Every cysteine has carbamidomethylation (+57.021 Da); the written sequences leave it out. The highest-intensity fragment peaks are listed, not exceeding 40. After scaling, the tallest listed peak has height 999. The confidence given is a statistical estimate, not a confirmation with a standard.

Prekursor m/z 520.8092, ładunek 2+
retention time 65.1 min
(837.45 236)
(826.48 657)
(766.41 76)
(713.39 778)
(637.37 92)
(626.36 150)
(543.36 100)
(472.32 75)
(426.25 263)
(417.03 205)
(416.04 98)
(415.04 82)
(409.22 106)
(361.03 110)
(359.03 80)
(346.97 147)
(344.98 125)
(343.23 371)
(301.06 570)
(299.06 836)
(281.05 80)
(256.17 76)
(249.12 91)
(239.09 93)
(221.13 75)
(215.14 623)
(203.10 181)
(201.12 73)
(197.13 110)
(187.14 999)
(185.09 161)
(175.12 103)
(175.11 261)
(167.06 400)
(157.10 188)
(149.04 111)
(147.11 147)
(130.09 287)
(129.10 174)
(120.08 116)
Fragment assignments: 175.12 -> y1 | 187.14 -> a2 | 197.13 -> b2-H2O | 215.14 -> b2 | 409.22 -> y4-NH3 | 426.25 -> y4 | 626.36 -> y6 | 713.39 -> y7 | 826.48 -> y8
Likeliest peptide: TLISSLPGPR (99%)
Elemental formula: C46H81N13O14
Precursor mass error: +1.2 ppm
Matched intensity: 40%
From protein: RNA ligase/cyclic nucleotide phosphodiesterase (A0A0F7SSJ1)
Protein's organism: Phaffia rhodozyma
Residues the ladder does not order: T1-L2, S5-L6, P7-P9
Another precursor seems to contribute: TTAEFFPVK, 2+, precursor 520.28. Ions: 147.11 -> y1 | 203.10 -> b2 | 343.23 -> y3 | 637.37 -> y5 | 766.41 -> y6 | 837.45 -> y7

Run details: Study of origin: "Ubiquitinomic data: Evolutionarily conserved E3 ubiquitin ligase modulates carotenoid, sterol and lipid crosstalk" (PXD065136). The sample is from Phaffia rhodozyma. The study asks how the E3 ubiquitin ligase PTR1 regulates carotenoid, sterol and lipid metabolism in the astaxanthin-producing yeast Xanthophyllomyces dendrorhous. Ubiquitinated peptides from wild-type strain CBS 6938 cells were compared with those from a PTR1-disrupted mutant. Recorded for this sample: strain: CBS 6938; material: cells; time: 12 h culture; extract: K-ε-GG ubiquitin remnant peptide enrichment. For digestion, trypsin was used. Measured on Q Exactive HF-X (HCD).